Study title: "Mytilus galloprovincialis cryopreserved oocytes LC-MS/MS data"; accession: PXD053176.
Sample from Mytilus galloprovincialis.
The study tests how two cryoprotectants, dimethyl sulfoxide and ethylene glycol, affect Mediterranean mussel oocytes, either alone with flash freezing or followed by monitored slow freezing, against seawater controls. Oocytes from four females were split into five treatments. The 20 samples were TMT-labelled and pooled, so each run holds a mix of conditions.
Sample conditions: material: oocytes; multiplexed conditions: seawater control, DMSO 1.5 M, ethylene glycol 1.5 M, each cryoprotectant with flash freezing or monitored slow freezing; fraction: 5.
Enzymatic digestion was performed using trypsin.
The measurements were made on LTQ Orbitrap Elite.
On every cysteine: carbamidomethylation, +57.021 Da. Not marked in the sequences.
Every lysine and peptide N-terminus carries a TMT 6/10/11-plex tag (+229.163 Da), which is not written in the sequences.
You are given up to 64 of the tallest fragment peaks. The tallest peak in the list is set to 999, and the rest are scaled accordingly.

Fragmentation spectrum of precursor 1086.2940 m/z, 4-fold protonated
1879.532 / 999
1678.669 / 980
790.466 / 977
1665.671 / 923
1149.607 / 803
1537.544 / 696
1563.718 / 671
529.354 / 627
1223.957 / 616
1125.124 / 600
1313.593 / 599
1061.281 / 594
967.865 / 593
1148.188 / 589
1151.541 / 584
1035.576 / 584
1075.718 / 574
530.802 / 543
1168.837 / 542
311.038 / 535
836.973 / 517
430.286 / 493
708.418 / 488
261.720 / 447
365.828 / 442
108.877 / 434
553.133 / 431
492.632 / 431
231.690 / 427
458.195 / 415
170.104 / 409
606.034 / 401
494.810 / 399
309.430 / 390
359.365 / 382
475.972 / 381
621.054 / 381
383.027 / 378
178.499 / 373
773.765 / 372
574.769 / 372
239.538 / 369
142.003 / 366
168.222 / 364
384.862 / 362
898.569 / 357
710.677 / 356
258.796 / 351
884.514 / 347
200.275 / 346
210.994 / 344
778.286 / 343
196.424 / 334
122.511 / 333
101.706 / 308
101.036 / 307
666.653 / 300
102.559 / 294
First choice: SLVNFLMDPTGDIPWEEEPTAGDVVHVETPEQFGK (toss-up)
Fragment matches: 790.47 b5; 1149.61 b8; 529.35 b3; 1035.58 y7; 430.29 b2; 708.42 y4